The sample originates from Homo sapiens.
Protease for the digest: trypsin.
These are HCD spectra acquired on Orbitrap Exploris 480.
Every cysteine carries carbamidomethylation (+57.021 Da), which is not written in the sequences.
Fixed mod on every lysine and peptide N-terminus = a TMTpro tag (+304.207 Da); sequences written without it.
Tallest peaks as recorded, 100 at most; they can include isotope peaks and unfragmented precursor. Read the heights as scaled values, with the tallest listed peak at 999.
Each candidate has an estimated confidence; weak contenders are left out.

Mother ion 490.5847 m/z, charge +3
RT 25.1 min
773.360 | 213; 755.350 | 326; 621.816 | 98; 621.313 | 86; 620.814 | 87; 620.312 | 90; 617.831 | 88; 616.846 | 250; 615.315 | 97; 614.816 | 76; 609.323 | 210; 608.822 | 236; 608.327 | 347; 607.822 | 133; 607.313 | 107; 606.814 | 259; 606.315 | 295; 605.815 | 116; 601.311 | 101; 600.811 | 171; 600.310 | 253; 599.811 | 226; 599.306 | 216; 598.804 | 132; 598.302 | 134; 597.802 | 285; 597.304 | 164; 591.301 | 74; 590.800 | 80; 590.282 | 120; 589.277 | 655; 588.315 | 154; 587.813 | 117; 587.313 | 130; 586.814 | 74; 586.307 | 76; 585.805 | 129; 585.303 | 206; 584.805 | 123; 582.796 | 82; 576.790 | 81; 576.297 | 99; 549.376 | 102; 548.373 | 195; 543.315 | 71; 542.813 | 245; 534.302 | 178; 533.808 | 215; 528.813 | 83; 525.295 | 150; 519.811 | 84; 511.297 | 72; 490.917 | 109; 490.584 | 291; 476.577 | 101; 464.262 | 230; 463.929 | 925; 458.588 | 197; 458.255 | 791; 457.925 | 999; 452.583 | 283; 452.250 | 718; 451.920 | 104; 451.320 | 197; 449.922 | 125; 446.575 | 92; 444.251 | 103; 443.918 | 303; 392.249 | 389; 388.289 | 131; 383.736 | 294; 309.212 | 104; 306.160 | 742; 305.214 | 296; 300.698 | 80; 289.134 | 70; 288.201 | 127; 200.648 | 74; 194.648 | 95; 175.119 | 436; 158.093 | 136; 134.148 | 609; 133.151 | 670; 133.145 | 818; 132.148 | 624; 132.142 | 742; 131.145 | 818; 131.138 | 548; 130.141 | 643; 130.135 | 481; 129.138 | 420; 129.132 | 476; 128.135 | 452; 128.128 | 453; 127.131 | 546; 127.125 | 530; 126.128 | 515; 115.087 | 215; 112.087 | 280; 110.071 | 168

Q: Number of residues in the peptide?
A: 9 residues long.

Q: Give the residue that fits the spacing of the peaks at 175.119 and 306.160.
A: With a residue mass of 131.040, methionine (M) matches the gap of 131.041.

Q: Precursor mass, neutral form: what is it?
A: Mass (neutral) 1468.732 Da, computed as (m/z − 1.00728) × 3.

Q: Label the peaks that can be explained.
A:
- 175.119: y(1)
- 306.160: y(2)
- 589.277: y(5)
- 309.212: b(2) 2+
- 582.796: b(7) 2+
- 158.093: y(1)-NH3
- 289.134: y(2)-NH3
- 755.350: y(7)-H3PO4
- 300.698: b(2)-NH3 2+
- 392.249: b(4)-H3PO4 2+
- 533.808: b(7)-H3PO4 2+
- 457.925: prec-H3PO4 3+
- 490.584: prec 3+
- 112.087: Imm-R-NH3
- 305.214: intact tag
- 126.128: tag reporter
- 127.125: tag reporter
- 127.131: tag reporter
- 128.128: tag reporter
- 128.135: tag reporter
- 129.132: tag reporter
- 129.138: tag reporter
- 130.135: tag reporter
- 130.141: tag reporter
- 131.138: tag reporter
- 131.145: tag reporter
- 132.142: tag reporter
- 132.148: tag reporter
- 133.145: tag reporter
- 133.151: tag reporter
- 134.148: tag reporter
- 458.255: prec-H3PO4 3+ 13C
- 458.588: prec-H3PO4 3+ 13C2
- 490.917: prec 3+ 13C
- 590.282: y(5) 13C

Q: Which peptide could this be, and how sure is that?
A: RRPS[+79.9663]PGEMR, 99%